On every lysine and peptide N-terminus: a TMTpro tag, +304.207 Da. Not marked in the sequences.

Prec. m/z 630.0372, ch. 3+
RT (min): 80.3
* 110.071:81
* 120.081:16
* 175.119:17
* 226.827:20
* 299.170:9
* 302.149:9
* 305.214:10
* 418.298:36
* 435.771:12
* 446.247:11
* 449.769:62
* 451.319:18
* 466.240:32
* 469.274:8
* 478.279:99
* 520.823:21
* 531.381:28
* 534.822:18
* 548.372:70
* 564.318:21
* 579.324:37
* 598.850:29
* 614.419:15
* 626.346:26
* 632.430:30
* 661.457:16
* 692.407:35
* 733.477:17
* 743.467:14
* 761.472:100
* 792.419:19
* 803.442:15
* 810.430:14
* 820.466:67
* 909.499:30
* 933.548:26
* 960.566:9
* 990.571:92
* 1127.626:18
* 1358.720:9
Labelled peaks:
  175.119 y1 +R
  466.240 y4 +GYA
  579.324 y5 +L
  692.407 y6 +L
  820.466 y7 +Q
  933.548 y8 +I
  990.571 y9 +G
  1127.626 y10 +H
  564.318 y10^2
  418.298 b1 +L
  531.381 b2 +L
  632.430 b3 +T
  761.472 b4 +E
  449.769 b5^2 +H
  478.279 b6^2 +G
  534.822 b7^2 +I
  598.850 b8^2 +Q
  803.442 y7-NH3
  614.419 b3-H2O
  743.467 b4-H2O
  469.274 b6-H2O^2
  733.477 a4
  299.170 int GIQ
  110.071 immonium H
  305.214 cleaved tag
Peptide: LLTEHGIQLLGYAR (99%)
Modified residues: only the fixed ones | Chemical formula: C80[13C]7H143N21[15N]2O23 | Theoretical neutral mass: 1887.0903 Da | Precursor error: -0.3 ppm | Explained intensity: 75% | Bonds covered: 11 of 13

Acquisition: Protein cleavage by trypsin. What were the spectra measured on? Orbitrap Fusion Lumos.